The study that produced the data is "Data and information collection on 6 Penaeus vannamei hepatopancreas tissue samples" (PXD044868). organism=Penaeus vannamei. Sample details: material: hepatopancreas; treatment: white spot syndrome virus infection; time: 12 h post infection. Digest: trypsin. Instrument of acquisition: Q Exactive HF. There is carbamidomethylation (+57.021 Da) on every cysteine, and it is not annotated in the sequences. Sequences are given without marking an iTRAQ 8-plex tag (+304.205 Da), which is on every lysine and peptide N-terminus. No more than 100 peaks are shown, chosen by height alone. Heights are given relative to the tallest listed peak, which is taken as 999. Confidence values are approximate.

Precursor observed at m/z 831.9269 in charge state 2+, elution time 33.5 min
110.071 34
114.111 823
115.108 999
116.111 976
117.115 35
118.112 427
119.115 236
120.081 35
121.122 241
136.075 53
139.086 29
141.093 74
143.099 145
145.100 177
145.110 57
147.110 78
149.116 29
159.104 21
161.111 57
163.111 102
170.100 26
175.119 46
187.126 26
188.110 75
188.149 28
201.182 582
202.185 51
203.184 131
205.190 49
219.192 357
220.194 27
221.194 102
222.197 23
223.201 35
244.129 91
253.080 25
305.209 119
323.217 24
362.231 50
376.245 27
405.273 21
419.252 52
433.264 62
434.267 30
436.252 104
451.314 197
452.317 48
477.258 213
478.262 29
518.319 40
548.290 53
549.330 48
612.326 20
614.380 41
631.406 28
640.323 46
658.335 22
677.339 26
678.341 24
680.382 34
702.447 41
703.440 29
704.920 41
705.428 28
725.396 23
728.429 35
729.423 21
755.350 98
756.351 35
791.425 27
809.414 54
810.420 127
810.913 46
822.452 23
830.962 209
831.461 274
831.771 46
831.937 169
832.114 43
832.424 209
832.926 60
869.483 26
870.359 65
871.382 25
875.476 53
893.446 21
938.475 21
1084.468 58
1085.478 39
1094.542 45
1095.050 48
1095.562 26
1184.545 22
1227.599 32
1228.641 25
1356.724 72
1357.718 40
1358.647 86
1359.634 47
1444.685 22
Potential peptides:
  MLMEECNK - probable, 90%
Mods: only the fixed ones
Monoisotopic mass: 1661.8400 Da
Precursor mass error: -0.5 ppm
Bonds covered: 6 of 7
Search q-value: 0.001
Residues whose order the peaks leave open: C6-N7
Fragment assignments: 114.111 tag reporter, 115.108 tag reporter, 116.111 tag reporter, 117.115 tag reporter, 118.112 tag reporter, 119.115 tag reporter, 121.122 tag reporter, 305.209 intact tag, 436.252 b1, 451.314 y1, 452.317 y1 isotope, 549.330 b2, 680.382 b3, 725.396 y3, 791.425 b4-18, 809.414 b4, 938.475 b5, 1227.599 y7